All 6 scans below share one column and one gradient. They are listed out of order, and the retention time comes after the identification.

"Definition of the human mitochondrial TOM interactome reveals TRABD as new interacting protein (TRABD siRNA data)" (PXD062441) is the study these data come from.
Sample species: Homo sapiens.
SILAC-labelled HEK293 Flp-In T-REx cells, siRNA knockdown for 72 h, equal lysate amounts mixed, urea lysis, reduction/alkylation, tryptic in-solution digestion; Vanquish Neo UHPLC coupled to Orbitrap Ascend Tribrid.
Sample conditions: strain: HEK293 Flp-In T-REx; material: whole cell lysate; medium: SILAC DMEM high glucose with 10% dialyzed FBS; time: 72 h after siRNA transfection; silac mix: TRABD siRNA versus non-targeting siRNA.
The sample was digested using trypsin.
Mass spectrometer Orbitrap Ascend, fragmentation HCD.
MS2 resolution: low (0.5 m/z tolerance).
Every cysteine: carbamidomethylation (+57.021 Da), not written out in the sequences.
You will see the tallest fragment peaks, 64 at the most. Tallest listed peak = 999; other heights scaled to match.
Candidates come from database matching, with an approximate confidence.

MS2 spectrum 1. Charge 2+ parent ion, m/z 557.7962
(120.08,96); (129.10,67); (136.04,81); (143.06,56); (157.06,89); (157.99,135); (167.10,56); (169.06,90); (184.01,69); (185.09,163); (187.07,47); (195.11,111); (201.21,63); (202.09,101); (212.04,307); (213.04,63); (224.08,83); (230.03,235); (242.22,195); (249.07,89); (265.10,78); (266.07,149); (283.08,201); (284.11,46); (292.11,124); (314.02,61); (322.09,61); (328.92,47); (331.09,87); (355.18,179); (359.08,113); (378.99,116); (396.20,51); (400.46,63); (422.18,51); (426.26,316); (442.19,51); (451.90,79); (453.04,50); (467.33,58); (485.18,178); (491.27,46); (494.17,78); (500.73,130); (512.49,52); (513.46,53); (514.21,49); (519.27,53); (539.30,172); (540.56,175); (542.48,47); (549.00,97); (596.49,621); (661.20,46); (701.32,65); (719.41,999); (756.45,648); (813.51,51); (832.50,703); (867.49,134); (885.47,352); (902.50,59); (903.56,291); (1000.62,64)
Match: NPALYASNVR(+10) 0.99
What each peak is:
(120.08,96) <?>; (129.10,67) <?>; (136.04,81) <Imm-Y>; (143.06,56) <?>; (157.06,89) <?>; (157.99,135) <?>; (167.10,56) <y(1)-H2O>; (169.06,90) <?>; (184.01,69) <a(2)>; (185.09,163) <y(1)>; (187.07,47) <?>; (195.11,111) <b(2)-NH3>; (201.21,63) <?>; (202.09,101) <?>; (212.04,307) <b(2)>; (213.04,63) <?>; (224.08,83) <?>; (230.03,235) <?>; (242.22,195) <?>; (249.07,89) <?>; (265.10,78) <b(3)-H2O>; (266.07,149) <b(3)-NH3 or y(2)-H2O>; (283.08,201) <b(3)>; (284.11,46) <?>; (292.11,124) <?>; (314.02,61) <?>; (322.09,61) <?>; (328.92,47) <?>; (331.09,87) <?>; (355.18,179) <?>; (359.08,113) <?>; (378.99,116) <b(4)-NH3>; (396.20,51) <b(4)>; (400.46,63) <?>; (422.18,51) <?>; (426.26,316) <?>; (442.19,51) <?>; (451.90,79) <?>; (453.04,50) <?>; (467.33,58) <y(4)-H2O>; (485.18,178) <y(4)>; (491.27,46) <?>; (494.17,78) <?>; (500.73,130) <y(9) 2+>; (512.49,52) <?>; (513.46,53) <?>; (514.21,49) <?>; (519.27,53) <?>; (539.30,172) <y(5)-NH3>; (540.56,175) <?>; (542.48,47) <?>; (549.00,97) <precursor-H2O 2+>; (596.49,621) <?>; (661.20,46) <?>; (701.32,65) <y(6)-H2O>; (719.41,999) <y(6)>; (756.45,648) <?>; (813.51,51) <b(8)-H2O>; (832.50,703) <y(7)>; (867.49,134) <?>; (885.47,352) <?>; (902.50,59) <a(9)>; (903.56,291) <y(8)>; (1000.62,64) <y(9)>
tR = 29.3 min

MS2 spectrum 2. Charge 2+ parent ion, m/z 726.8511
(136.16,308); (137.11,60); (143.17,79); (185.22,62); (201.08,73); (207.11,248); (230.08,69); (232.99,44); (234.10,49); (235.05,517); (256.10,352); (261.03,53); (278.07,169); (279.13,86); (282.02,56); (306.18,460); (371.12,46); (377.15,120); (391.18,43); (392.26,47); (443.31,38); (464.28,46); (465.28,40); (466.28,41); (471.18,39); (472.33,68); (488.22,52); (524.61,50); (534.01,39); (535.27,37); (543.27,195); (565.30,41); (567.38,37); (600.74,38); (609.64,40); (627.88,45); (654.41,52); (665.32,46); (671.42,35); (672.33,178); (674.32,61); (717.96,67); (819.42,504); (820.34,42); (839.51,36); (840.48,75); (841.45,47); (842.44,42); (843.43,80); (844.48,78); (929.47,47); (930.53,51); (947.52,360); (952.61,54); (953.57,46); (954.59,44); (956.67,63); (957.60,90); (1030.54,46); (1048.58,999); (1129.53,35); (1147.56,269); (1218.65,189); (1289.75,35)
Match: YAAVTQFEATDAR(+10) 0.99
What each peak is:
(136.16,308) <?>; (137.11,60) <?>; (143.17,79) <?>; (185.22,62) <y(1)>; (201.08,73) <?>; (207.11,248) <a(2)>; (230.08,69) <?>; (232.99,44) <?>; (234.10,49) <?>; (235.05,517) <b(2)>; (256.10,352) <y(2)>; (261.03,53) <?>; (278.07,169) <a(3)>; (279.13,86) <?>; (282.02,56) <?>; (306.18,460) <b(3)>; (371.12,46) <y(3)>; (377.15,120) <a(4)>; (391.18,43) <?>; (392.26,47) <?>; (443.31,38) <?>; (464.28,46) <?>; (465.28,40) <?>; (466.28,41) <?>; (471.18,39) <?>; (472.33,68) <y(4)>; (488.22,52) <b(5)-H2O>; (524.61,50) <?>; (534.01,39) <?>; (535.27,37) <?>; (543.27,195) <y(5)>; (565.30,41) <?>; (567.38,37) <?>; (600.74,38) <?>; (609.64,40) <?>; (627.88,45) <?>; (654.41,52) <y(6)-H2O>; (665.32,46) <?>; (671.42,35) <?>; (672.33,178) <y(6)>; (674.32,61) <?>; (717.96,67) <precursor-H2O 2+>; (819.42,504) <y(7)>; (820.34,42) <y(7) isotope>; (839.51,36) <?>; (840.48,75) <?>; (841.45,47) <?>; (842.44,42) <?>; (843.43,80) <?>; (844.48,78) <?>; (929.47,47) <y(8)-H2O>; (930.53,51) <y(8)-NH3>; (947.52,360) <y(8)>; (952.61,54) <?>; (953.57,46) <?>; (954.59,44) <?>; (956.67,63) <?>; (957.60,90) <?>; (1030.54,46) <y(9)-H2O>; (1048.58,999) <y(9)>; (1129.53,35) <y(10)-H2O>; (1147.56,269) <y(10)>; (1218.65,189) <y(11)>; (1289.75,35) <y(12)>
tR = 39.6 min

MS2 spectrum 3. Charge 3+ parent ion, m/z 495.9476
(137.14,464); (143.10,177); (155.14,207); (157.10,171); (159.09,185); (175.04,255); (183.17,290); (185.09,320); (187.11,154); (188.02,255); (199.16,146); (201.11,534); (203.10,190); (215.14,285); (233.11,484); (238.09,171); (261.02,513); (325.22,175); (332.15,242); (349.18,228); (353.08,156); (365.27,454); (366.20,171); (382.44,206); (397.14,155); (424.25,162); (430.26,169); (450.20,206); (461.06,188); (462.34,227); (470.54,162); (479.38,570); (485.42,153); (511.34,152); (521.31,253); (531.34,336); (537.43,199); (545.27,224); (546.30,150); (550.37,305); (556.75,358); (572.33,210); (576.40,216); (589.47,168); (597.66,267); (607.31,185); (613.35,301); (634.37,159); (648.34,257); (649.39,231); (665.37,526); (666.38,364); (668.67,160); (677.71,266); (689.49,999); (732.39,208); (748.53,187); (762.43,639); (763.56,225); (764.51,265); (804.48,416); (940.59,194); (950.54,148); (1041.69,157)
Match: MEIATK(+8)DPLNPIK(+8) 0.99
What each peak is:
(137.14,464) <y(1)-H2O>; (143.10,177) <?>; (155.14,207) <y(1)>; (157.10,171) <?>; (159.09,185) <?>; (175.04,255) <?>; (183.17,290) <y(3) 2+>; (185.09,320) <?>; (187.11,154) <?>; (188.02,255) <?>; (199.16,146) <?>; (201.11,534) <?>; (203.10,190) <?>; (215.14,285) <?>; (233.11,484) <a(2)>; (238.09,171) <?>; (261.02,513) <b(2)>; (325.22,175) <?>; (332.15,242) <?>; (349.18,228) <?>; (353.08,156) <?>; (365.27,454) <y(3)>; (366.20,171) <?>; (382.44,206) <?>; (397.14,155) <?>; (424.25,162) <?>; (430.26,169) <?>; (450.20,206) <?>; (461.06,188) <?>; (462.34,227) <?>; (470.54,162) <?>; (479.38,570) <y(4)>; (485.42,153) <?>; (511.34,152) <?>; (521.31,253) <y(9) 2+>; (531.34,336) <?>; (537.43,199) <?>; (545.27,224) <?>; (546.30,150) <?>; (550.37,305) <?>; (556.75,358) <y(10) 2+>; (572.33,210) <?>; (576.40,216) <?>; (589.47,168) <?>; (597.66,267) <?>; (607.31,185) <?>; (613.35,301) <y(11) 2+>; (634.37,159) <?>; (648.34,257) <?>; (649.39,231) <?>; (665.37,526) <?>; (666.38,364) <?>; (668.67,160) <?>; (677.71,266) <?>; (689.49,999) <y(6)>; (732.39,208) <?>; (748.53,187) <?>; (762.43,639) <?>; (763.56,225) <?>; (764.51,265) <?>; (804.48,416) <y(7)>; (940.59,194) <y(8)>; (950.54,148) <?>; (1041.69,157) <y(9)>
tR = 47.4 min

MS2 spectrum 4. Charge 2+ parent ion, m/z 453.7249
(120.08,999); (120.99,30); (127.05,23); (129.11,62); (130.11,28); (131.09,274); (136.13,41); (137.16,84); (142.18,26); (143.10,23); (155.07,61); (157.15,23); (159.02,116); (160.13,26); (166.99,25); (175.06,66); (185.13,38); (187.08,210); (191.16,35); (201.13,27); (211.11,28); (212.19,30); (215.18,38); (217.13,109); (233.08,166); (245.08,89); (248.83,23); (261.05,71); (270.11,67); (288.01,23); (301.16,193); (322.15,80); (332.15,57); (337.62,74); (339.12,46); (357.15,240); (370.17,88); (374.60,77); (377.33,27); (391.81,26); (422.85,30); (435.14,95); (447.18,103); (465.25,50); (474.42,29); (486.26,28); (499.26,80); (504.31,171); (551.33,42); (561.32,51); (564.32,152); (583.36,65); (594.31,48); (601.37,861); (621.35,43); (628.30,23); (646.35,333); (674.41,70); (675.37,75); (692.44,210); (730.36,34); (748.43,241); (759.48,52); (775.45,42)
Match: SAFPFSDK(+8) 0.99
What each peak is:
(120.08,999) <Imm-F>; (120.99,30) <?>; (127.05,23) <?>; (129.11,62) <?>; (130.11,28) <?>; (131.09,274) <a(2)>; (136.13,41) <?>; (137.16,84) <y(1)-H2O>; (142.18,26) <?>; (143.10,23) <?>; (155.07,61) <?>; (157.15,23) <?>; (159.02,116) <b(2)>; (160.13,26) <?>; (166.99,25) <?>; (175.06,66) <?>; (185.13,38) <?>; (187.08,210) <?>; (191.16,35) <?>; (201.13,27) <?>; (211.11,28) <?>; (212.19,30) <?>; (215.18,38) <?>; (217.13,109) <?>; (233.08,166) <?>; (245.08,89) <?>; (248.83,23) <?>; (261.05,71) <?>; (270.11,67) <y(2)>; (288.01,23) <?>; (301.16,193) <y(5) 2+>; (322.15,80) <?>; (332.15,57) <?>; (337.62,74) <?>; (339.12,46) <?>; (357.15,240) <y(3)>; (370.17,88) <?>; (374.60,77) <?>; (377.33,27) <?>; (391.81,26) <?>; (422.85,30) <?>; (435.14,95) <?>; (447.18,103) <?>; (465.25,50) <?>; (474.42,29) <?>; (486.26,28) <y(4)-H2O>; (499.26,80) <?>; (504.31,171) <y(4)>; (551.33,42) <?>; (561.32,51) <?>; (564.32,152) <?>; (583.36,65) <y(5)-H2O>; (594.31,48) <?>; (601.37,861) <y(5)>; (621.35,43) <?>; (628.30,23) <?>; (646.35,333) <?>; (674.41,70) <?>; (675.37,75) <?>; (692.44,210) <?>; (730.36,34) <y(6)-H2O>; (748.43,241) <y(6)>; (759.48,52) <?>; (775.45,42) <?>
tR = 38.7 min

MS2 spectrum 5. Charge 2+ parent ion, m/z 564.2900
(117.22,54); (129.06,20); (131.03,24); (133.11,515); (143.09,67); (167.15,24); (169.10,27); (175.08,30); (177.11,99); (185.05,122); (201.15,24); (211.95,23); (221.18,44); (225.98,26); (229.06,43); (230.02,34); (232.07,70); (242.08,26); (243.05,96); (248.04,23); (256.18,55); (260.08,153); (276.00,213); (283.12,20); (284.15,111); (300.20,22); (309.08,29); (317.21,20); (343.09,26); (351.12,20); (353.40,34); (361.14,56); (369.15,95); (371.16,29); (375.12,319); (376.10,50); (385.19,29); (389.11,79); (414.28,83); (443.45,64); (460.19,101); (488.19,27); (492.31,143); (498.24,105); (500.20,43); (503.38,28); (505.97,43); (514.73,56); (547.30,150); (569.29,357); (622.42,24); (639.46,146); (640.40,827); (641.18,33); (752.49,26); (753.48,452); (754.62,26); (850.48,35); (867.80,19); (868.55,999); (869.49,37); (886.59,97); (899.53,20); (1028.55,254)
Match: VCDIAAELAR(+10) 0.99
What each peak is:
(117.22,54) <?>; (129.06,20) <?>; (131.03,24) <?>; (133.11,515) <?>; (143.09,67) <?>; (167.15,24) <y(1)-H2O>; (169.10,27) <?>; (175.08,30) <?>; (177.11,99) <?>; (185.05,122) <y(1)>; (201.15,24) <?>; (211.95,23) <?>; (221.18,44) <?>; (225.98,26) <?>; (229.06,43) <?>; (230.02,34) <?>; (232.07,70) <a(2)>; (242.08,26) <b(2)-H2O>; (243.05,96) <b(2)-NH3>; (248.04,23) <?>; (256.18,55) <y(2)>; (260.08,153) <b(2)>; (276.00,213) <?>; (283.12,20) <?>; (284.15,111) <?>; (300.20,22) <?>; (309.08,29) <?>; (317.21,20) <?>; (343.09,26) <?>; (351.12,20) <?>; (353.40,34) <?>; (361.14,56) <?>; (369.15,95) <y(3)>; (371.16,29) <?>; (375.12,319) <b(3)>; (376.10,50) <b(3) isotope>; (385.19,29) <?>; (389.11,79) <?>; (414.28,83) <?>; (443.45,64) <?>; (460.19,101) <a(4)>; (488.19,27) <b(4)>; (492.31,143) <?>; (498.24,105) <y(4)>; (500.20,43) <?>; (503.38,28) <?>; (505.97,43) <?>; (514.73,56) <y(9) 2+>; (547.30,150) <?>; (569.29,357) <y(5)>; (622.42,24) <y(6)-H2O>; (639.46,146) <?>; (640.40,827) <y(6)>; (641.18,33) <?>; (752.49,26) <?>; (753.48,452) <y(7)>; (754.62,26) <y(7) isotope>; (850.48,35) <y(8)-H2O>; (867.80,19) <?>; (868.55,999) <y(8)>; (869.49,37) <y(8) isotope>; (886.59,97) <?>; (899.53,20) <?>; (1028.55,254) <y(9)>
tR = 44.2 min

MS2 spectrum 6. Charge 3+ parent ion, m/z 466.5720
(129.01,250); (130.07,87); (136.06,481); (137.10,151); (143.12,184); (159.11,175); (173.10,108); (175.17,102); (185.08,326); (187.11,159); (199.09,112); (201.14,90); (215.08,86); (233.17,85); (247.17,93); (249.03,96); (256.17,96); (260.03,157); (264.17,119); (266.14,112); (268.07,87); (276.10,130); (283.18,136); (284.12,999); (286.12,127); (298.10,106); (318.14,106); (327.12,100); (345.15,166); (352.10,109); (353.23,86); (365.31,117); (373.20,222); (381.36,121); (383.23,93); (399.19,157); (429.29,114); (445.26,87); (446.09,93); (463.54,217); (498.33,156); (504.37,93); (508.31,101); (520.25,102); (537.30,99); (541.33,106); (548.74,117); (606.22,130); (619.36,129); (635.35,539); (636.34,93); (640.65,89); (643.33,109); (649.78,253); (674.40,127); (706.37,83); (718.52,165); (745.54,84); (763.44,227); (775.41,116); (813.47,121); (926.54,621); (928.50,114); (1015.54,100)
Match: VSDGIYQHVDVR(+10) 0.99
What each peak is:
(129.01,250) <?>; (130.07,87) <?>; (136.06,481) <Imm-Y>; (137.10,151) <?>; (143.12,184) <?>; (159.11,175) <a(2)>; (173.10,108) <?>; (175.17,102) <?>; (185.08,326) <y(1)>; (187.11,159) <b(2)>; (199.09,112) <?>; (201.14,90) <?>; (215.08,86) <?>; (233.17,85) <?>; (247.17,93) <?>; (249.03,96) <?>; (256.17,96) <?>; (260.03,157) <?>; (264.17,119) <?>; (266.14,112) <?>; (268.07,87) <?>; (276.10,130) <?>; (283.18,136) <?>; (284.12,999) <y(2)>; (286.12,127) <?>; (298.10,106) <?>; (318.14,106) <b(6) 2+ or y(5) 2+>; (327.12,100) <?>; (345.15,166) <?>; (352.10,109) <?>; (353.23,86) <?>; (365.31,117) <?>; (373.20,222) <b(7)-H2O 2+ or y(6)-H2O 2+>; (381.36,121) <?>; (383.23,93) <?>; (399.19,157) <y(3)>; (429.29,114) <?>; (445.26,87) <?>; (446.09,93) <?>; (463.54,217) <?>; (498.33,156) <y(4)>; (504.37,93) <?>; (508.31,101) <?>; (520.25,102) <y(8) 2+>; (537.30,99) <?>; (541.33,106) <?>; (548.74,117) <y(9) 2+ or b(10)-H2O 2+>; (606.22,130) <?>; (619.36,129) <?>; (635.35,539) <y(5) or b(6)>; (636.34,93) <?>; (640.65,89) <?>; (643.33,109) <?>; (649.78,253) <y(11) 2+>; (674.40,127) <?>; (706.37,83) <?>; (718.52,165) <?>; (745.54,84) <?>; (763.44,227) <y(6) or b(7)>; (775.41,116) <?>; (813.47,121) <?>; (926.54,621) <y(7)>; (928.50,114) <?>; (1015.54,100) <?>
tR = 34.4 min